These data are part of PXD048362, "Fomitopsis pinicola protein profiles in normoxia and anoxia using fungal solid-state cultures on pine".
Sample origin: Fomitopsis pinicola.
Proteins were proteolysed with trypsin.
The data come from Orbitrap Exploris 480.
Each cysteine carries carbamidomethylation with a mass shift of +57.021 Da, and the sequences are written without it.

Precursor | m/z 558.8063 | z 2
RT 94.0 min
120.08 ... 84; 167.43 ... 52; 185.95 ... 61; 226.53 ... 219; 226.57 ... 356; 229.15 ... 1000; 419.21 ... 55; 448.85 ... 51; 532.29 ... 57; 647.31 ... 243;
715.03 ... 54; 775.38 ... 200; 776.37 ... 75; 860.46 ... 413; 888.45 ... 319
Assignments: 229.15 y2 +PI, 419.21 b3 +DFR, 532.29 b4 +L, 647.31 b5 +N[Deamidated], 775.38 b7 +GA, 888.45 b8 +L, 860.46 a8, 120.08 imm. F
First choice: DFRLN[Deamidated]GALPI
Confidence in the match: very high
Alternatives: -
Modifications: deamidation on N5 | Calculated monoisotopic mass: 1115.5975 Da | Mass error: +0.5 ppm | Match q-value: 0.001 | Observed mass: 1115.598 Da